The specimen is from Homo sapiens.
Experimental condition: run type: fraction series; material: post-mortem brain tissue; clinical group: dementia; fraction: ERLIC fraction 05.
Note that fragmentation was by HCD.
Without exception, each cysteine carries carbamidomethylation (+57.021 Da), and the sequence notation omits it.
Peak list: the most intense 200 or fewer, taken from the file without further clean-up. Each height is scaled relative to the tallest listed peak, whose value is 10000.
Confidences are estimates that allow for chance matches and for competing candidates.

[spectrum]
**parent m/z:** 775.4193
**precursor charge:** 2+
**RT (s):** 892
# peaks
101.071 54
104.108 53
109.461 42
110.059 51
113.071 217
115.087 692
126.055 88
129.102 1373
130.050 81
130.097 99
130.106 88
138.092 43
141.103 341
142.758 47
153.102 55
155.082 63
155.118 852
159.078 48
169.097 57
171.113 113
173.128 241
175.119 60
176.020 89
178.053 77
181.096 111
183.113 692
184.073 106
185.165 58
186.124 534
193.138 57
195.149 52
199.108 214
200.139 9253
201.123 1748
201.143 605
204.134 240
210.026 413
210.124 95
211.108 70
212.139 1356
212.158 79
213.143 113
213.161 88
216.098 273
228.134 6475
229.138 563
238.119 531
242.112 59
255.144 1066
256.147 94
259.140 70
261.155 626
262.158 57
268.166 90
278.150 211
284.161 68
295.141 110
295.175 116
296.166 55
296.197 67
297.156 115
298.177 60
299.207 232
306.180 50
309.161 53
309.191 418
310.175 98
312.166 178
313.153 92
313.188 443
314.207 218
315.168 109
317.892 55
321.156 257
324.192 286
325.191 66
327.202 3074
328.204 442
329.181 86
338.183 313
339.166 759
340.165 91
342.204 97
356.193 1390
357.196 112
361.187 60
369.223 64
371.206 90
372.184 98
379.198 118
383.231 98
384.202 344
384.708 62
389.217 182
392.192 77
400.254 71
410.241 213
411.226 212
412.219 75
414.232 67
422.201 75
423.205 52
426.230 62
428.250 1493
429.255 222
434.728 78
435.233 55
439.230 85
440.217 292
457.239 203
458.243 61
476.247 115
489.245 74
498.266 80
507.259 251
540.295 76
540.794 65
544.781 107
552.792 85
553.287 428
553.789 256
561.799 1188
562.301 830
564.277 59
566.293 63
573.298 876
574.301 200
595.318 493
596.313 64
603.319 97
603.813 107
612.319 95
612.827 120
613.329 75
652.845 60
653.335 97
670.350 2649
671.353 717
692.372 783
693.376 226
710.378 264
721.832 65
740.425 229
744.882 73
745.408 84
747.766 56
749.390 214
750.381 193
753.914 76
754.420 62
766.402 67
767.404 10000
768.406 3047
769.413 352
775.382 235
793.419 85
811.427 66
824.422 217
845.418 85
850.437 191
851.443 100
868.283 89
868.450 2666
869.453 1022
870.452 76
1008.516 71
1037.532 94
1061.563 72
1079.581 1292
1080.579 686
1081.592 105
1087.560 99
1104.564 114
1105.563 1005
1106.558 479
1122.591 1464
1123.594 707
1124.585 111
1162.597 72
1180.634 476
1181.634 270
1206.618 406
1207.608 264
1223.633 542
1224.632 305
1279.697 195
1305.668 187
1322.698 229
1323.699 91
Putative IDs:
* NIVTPR[Deamidated]TPPPSQGKG | almost certain
Chemical formula: C67H112N20O22
Calculated monoisotopic mass: 1548.8260 Da
Error: -1.3 ppm
Explained intensity: 77%
Protein: Myelin basic protein (MBP, P02686)
Taxon: Homo sapiens
Measured neutral mass: 1548.824 Da
Order not shown by the fragments: N1-I2, P5-R6, K14-G15
Fragment matches:
767.404: y8
200.139: a2
228.134: b2
327.202: b3
768.406: y8 iso1
868.450: y9
670.350: y7
201.123: internal VT
428.250: b4
1122.591: y11
356.193: internal TPR[Deamidated]
561.799: y11++
255.144: internal PR[Deamidated]
869.453: y9 iso1
1105.563: y11-NH3
573.298: y6
562.301: y11++ iso1
671.353: y7 iso1
1123.594: y11 iso1
183.113: internal VT-H2O
261.155: y3
201.143: a2 iso1
229.138: b2 iso1
1223.633: y12
186.124: y2-H2O
595.318: internal PPSQGK
1106.558: y11-NH3 iso1
328.204: b3 iso1
553.287: y11-NH3++
309.191: b3-H2O
1206.618: y12-NH3
769.413: y8 iso2
384.202: y8++
338.183: internal TPR[Deamidated]-H2O
1224.632: y12 iso1
216.098: internal SQ
553.789: y11-NH3++ iso1
507.259: internal PPPSQ
173.128: internal VT-CO
204.134: y2
299.207: a3
1322.698: y13
429.255: b4 iso1
314.207: internal IVT
199.108: internal TP
749.390: y8-H2O
410.241: b4-H2O
411.226: b4-NH3
457.239: internal TPR[Deamidated]T
574.301: y6 iso1
750.381: y8-NH3
850.437: y9-H2O
1305.668: y13-NH3
389.217: y4
379.198: internal PPPS
476.247: y5
171.113: internal TP-CO
357.196: internal TPR[Deamidated] iso1
181.096: internal TP-H2O
603.813: y12-NH3++
851.443: y9-H2O iso1
310.175: b3-NH3
372.184: y4-NH3
603.319: y12-H2O++
612.319: y12++
210.124: b2-H2O
256.147: internal PR[Deamidated] iso1
1323.699: y13 iso1
371.206: y4-H2O
213.161: internal IV
552.792: y11-H2O++
498.266: internal PSQGK
434.728: y9++
870.452: y9 iso2
400.254: a4
1008.516: y10-NH3
259.140: internal R[Deamidated]T
211.108: b2-NH3
296.197: internal IVT-H2O
458.243: internal TPR[Deamidated]T iso1
652.845: y13-H2O++
298.177: internal VTP
564.277: internal PPPSQG
185.165: internal IV-CO
262.158: y3 iso1
435.233: y9++ iso1
101.071: Imm-Q